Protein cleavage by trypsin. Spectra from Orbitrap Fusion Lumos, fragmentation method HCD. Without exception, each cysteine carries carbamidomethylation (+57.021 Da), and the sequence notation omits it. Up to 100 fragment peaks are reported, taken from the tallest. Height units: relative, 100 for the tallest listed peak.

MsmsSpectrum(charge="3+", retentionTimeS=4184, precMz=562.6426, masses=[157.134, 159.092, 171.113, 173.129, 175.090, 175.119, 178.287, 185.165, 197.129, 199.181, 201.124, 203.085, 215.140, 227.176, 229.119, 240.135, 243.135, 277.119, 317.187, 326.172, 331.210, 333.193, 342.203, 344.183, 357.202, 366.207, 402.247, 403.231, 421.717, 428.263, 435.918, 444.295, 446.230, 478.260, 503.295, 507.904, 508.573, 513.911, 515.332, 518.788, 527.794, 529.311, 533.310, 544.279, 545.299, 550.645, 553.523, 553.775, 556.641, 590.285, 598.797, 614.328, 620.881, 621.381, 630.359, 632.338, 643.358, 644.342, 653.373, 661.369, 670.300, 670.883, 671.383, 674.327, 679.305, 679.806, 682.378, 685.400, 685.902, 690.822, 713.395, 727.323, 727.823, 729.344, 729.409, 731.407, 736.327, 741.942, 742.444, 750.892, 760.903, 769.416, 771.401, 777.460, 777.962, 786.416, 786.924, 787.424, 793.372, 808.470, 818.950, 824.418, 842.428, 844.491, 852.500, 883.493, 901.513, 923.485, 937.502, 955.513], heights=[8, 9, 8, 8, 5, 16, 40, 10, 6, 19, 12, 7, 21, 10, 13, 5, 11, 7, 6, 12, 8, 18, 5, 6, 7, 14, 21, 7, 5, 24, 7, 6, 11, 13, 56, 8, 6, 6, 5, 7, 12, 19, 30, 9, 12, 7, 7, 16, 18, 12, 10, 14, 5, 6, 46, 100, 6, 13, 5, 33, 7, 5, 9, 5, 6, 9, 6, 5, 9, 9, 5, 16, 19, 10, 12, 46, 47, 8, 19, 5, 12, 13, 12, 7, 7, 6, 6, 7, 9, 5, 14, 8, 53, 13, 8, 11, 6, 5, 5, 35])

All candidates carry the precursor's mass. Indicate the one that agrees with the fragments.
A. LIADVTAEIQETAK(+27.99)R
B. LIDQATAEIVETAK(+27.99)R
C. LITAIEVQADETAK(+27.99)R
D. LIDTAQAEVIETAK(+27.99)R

B - LIDQATAEIVETAK(+27.99)R. Matched b and y ions per candidate: 7 for A, 13 for B, 8 for C and 11 for D.

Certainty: good
Annotation: y1 at 175.119 | y2 at 331.210 | y3 at 402.247 | y4 at 503.295 | y5 at 632.338 | y6 at 731.407 | y6^2 at 366.207 | y7 at 844.491 | y14^2 at 786.924 | b2 at 227.176 | b3 at 342.203 | b8 at 842.428 | b9 at 955.513 | y5-H2O at 614.328 | y6-H2O^2 at 357.202 | y8-H2O^2 at 478.260 | b8-H2O at 824.418 | b9-H2O at 937.502 | a2 at 199.181 | parent-H2O^3 at 556.641 | y14^2 13C at 787.424